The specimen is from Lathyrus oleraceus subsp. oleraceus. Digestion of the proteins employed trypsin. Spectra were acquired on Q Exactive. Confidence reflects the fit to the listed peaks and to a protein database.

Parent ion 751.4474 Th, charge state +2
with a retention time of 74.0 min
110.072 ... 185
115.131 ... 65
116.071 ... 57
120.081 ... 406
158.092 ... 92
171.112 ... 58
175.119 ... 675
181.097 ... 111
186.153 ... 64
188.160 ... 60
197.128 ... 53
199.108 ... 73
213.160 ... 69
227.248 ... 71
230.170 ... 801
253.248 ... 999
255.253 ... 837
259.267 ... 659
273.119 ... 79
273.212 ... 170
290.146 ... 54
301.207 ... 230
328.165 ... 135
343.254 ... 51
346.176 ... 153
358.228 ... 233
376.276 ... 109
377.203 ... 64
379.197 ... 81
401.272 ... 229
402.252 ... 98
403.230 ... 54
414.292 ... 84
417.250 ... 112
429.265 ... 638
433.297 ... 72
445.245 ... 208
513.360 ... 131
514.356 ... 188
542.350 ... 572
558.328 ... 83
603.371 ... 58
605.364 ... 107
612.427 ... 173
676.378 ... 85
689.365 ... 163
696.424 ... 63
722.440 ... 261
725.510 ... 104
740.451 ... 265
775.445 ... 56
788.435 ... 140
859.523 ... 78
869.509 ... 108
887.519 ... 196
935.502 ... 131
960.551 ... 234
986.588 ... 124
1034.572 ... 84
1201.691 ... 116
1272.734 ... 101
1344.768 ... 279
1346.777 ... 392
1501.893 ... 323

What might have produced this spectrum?
(tmt)-AGALPTFVLLDR (prob. 0.99)

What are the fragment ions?
120.081,imm F
158.092,y_1-NH3
175.119,y_1
230.170,whole tag
273.119,y_2-NH3
273.212,a_1
290.146,y_2
301.207,b_1
328.165,internal-PTF-H2O
346.176,internal-PTF
358.228,b_2
401.272,a_3
403.230,y_3
429.265,b_3
445.245,internal-PTFV
514.356,a_4
542.350,b_4
558.328,internal-PTFVL
722.440,b_6-H2O
740.451,b_6
859.523,a_7
869.509,b_7-H2O
887.519,b_7
960.551,y_8
986.588,b_8
1201.691,y_11
1501.893,parent